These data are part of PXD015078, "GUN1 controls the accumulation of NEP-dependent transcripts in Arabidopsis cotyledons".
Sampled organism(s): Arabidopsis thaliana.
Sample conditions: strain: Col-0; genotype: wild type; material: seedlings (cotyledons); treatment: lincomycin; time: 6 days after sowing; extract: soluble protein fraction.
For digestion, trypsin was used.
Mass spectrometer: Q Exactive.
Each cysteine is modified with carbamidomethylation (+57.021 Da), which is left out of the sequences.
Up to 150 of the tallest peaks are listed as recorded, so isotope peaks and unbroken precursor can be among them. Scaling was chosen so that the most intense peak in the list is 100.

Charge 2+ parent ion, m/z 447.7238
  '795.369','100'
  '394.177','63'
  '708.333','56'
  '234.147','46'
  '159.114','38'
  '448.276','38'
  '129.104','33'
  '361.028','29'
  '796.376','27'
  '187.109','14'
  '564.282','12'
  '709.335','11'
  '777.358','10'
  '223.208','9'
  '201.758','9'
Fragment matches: 234.147 [y2], 394.177 [y3], 564.282 [y5], 708.333 [y7], 795.369 [y8], 187.109 [b2], 129.104 [y1-H2O], 777.358 [y8-H2O], 159.114 [a2], 709.335 [y7 isotope], 796.376 [y8 isotope]
Best candidate: VSGSGICSK, confident, 99%
Mods: only the fixed ones
Theoretical neutral mass: 893.4277 Da
Bonds covered: 5 of 8
Order not fixed by the main ion series: G3-S4, G5-I6, S8-K9